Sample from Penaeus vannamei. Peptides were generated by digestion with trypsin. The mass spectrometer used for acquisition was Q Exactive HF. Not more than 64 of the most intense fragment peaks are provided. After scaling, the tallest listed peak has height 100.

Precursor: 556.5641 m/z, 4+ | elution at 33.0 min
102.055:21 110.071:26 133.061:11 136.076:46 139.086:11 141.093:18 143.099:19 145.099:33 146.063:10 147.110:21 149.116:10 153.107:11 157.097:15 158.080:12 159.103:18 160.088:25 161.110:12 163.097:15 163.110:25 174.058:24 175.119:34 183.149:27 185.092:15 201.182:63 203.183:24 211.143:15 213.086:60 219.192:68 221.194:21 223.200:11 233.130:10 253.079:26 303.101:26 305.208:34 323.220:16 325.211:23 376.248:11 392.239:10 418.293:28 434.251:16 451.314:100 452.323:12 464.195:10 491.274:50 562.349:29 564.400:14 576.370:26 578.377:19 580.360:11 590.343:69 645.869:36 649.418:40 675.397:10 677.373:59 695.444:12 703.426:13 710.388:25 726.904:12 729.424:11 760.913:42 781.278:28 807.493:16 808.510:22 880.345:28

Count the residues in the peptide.
Residue count: 15.

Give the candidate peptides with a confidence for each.
[iTRAQ8plex]-EGVITESARPEGLEK[iTRAQ8plex]
Assignment confidence: 0.99

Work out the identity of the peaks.
451.314 [y1], 580.360 [y2], 645.869 [y9²⁺], 710.388 [y10²⁺], 760.913 [y11²⁺], 434.251 [b1], 491.274 [b2], 590.343 [b3], 703.426 [b4], 562.349 [a3], 102.055 [imm(E)]

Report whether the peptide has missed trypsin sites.
It has none.

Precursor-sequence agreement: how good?
Theory gives m/z 556.5665; the error is then -4.3 ppm.